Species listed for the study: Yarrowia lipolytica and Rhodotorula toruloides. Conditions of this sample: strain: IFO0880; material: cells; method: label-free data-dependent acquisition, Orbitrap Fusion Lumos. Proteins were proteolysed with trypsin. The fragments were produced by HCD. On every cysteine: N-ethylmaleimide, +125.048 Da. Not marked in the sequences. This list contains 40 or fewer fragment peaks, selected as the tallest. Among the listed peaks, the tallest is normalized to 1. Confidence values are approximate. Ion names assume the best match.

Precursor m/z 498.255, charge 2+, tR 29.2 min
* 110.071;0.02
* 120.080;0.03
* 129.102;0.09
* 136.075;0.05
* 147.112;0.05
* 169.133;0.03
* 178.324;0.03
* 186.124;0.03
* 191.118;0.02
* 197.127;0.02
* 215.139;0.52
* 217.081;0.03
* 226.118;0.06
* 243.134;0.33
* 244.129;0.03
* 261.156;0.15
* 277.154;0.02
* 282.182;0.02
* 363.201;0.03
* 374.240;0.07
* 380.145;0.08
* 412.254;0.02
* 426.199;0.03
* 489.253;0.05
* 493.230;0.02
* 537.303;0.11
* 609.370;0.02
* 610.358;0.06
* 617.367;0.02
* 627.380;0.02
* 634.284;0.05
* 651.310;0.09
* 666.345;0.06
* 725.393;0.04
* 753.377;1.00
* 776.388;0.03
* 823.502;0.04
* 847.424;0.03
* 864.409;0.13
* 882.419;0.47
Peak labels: 147.112 is y1 +K | 261.156 is y2 +N | 374.240 is y3 +L | 537.303 is y4 +Y | 666.345 is y5 +E | 753.377 is y6 +S | 882.419 is y7 +Q[+0.9840] | 243.134 is b2 +IQ[+0.9840] | 129.102 is y1-H2O | 244.129 is y2-NH3 | 864.409 is y7-H2O | 215.139 is a2 | 489.253 is precursor-H2O^2+ | 217.081 is Q[+0.9840]S internal | 277.154 is YL internal | 380.145 is SEY internal | 493.230 is SEYL internal | 136.075 is immonium Y
Match: IQ[+0.9840]SEYLNK, probability 0.99
Modifications: deamidation on Q2
Formula: C44H70N10O16
Calculated mass: 994.4971 Da
Bonds covered: 7 of 7
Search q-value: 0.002